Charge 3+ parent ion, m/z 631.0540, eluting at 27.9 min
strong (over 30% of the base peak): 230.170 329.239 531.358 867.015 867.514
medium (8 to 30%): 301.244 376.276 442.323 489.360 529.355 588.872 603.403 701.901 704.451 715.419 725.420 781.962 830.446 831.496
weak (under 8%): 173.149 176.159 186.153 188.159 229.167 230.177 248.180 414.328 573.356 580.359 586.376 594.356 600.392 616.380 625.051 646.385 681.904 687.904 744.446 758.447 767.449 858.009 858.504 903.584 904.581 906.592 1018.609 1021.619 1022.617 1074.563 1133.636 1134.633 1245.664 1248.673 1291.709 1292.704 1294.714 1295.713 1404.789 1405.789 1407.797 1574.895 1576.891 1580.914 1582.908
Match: [+229.1629]-VLSADDK[+229.1629]TNIK[+229.1629] (prob. 99%)
PTMs: a TMT 6/10/11-plex tag on the N-terminus, a TMT 6/10/11-plex tag on K7 and a TMT 6/10/11-plex tag on K11 | Formula: C75[13C]12H150N17[15N]3O25 | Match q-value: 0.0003 | Stretches of unproven order: none
Ion assignments: cleaved tag (230.170); y(5)^2+ (531.358); b(1) (329.239); y(1) (376.276); a(1) (301.244); y(6)^2+ (588.872); b(6) (830.446); y(10)^2+ (781.962); b(5) (715.419); b(2) (442.323); b(9)^2+ (701.901); y(9)^2+ (725.420); y(4) (704.451); b(3) (529.355); y(3) (603.403); y(2) (489.360); y(8)^2+ (681.904); y(7)^2+ (646.385); b(4) (600.392); b(10)^2+ (758.447); p-H2O^3+ (625.051); b(7)^2+ (594.356); y(6)-NH3^2+ (580.359); a(2) (414.328); K[+229.1629]TN internal (573.356); y(3)-NH3 (586.376)

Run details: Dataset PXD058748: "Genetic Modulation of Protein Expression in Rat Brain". Organism(s): Rattus norvegicus. The sample: material: whole brain. The proteins underwent trypsin digestion. Fragment spectra were generated by HCD and measured on Orbitrap Fusion.